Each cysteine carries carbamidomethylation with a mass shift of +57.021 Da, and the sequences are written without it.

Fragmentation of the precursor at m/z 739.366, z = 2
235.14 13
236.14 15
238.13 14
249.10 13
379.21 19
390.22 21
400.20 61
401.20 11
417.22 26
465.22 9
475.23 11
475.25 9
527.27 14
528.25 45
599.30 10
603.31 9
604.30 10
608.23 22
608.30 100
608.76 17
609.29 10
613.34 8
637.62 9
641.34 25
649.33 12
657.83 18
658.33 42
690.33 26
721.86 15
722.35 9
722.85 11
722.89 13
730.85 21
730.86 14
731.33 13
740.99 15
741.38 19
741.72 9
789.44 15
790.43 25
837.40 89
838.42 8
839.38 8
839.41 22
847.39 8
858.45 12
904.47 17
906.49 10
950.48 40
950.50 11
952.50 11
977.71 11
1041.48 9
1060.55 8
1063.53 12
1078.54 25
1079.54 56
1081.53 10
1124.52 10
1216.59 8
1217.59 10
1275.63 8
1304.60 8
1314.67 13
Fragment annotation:
- 475.25: y3 +HYR
- 603.31: y4 +Q
- 690.33: y5 +S
- 837.40: y6 +F
- 950.48: y7 +L
- 1078.54: y8 +Q
- 608.30: y9 2+ +H
- 1314.67: y10 +V
- 657.83: y10 2+
- 400.20: b3 +YVH
- 528.25: b4 +Q
- 641.34: b5 +L
- 599.30: y9-H2O 2+
- 649.33: y10-NH3 2+
- 235.14: a2
- 730.86: prec-NH3 2+
- 379.21: int HQL
Interpretation: YVHQLFSQHYR (confident, 99%)
Molecular formula: C69H96N20O17 | From protein: Ras-related protein Rab-32 (RAB32, Q13637) | Location: 45-55 | Taxon: Homo sapiens | Observed mass: 1476.717 Da | Residues the ladder does not order: H9-R11

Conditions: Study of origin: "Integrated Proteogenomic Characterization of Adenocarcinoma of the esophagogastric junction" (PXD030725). Organism of origin: Homo sapiens. Recorded for this sample: material: esophagogastric junction tissue. enzyme=trypsin. For these measurements the instrument was autoflex.